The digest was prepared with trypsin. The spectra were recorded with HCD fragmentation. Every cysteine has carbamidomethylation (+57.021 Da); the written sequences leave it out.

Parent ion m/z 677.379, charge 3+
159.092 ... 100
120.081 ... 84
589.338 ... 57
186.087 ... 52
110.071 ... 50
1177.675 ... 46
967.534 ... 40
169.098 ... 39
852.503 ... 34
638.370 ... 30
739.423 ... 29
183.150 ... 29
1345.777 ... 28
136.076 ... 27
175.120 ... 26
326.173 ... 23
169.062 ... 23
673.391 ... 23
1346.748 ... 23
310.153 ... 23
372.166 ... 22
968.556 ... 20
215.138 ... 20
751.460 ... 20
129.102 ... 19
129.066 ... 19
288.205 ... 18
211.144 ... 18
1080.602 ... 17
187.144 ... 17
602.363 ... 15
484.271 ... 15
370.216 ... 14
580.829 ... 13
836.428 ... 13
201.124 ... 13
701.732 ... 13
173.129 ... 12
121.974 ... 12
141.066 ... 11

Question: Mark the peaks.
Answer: 175.120 -> y_1 +R, 288.205 -> y_2 +L, 638.370 -> y_5 +NVH, 751.460 -> y_6 +I, 852.503 -> y_7 +T, 967.534 -> y_8 +D, 484.271 -> y_8 2+, 1080.602 -> y_9 +L, 1177.675 -> y_10 +P, 589.338 -> y_10 2+, 1345.777 -> y_12 +PA, 673.391 -> y_12 2+, 186.087 -> b_2 +GQ, 372.166 -> b_3 +W, 580.829 -> y_10-NH3 2+, 169.062 -> b_2-NH3, 836.428 -> b_8-NH3, 169.098 -> int PA, 173.129 -> int VT-CO, 183.150 -> int LP-CO, 187.144 -> int TL-CO, 201.124 -> int VT, 211.144 -> int LP, 215.138 -> int TL, 326.173 -> int PLD, 110.071 -> imm. H, 159.092 -> imm. W

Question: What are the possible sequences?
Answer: GQWVTLPAPLDTINVHLR
Reliability: high
Other contenders: none in contention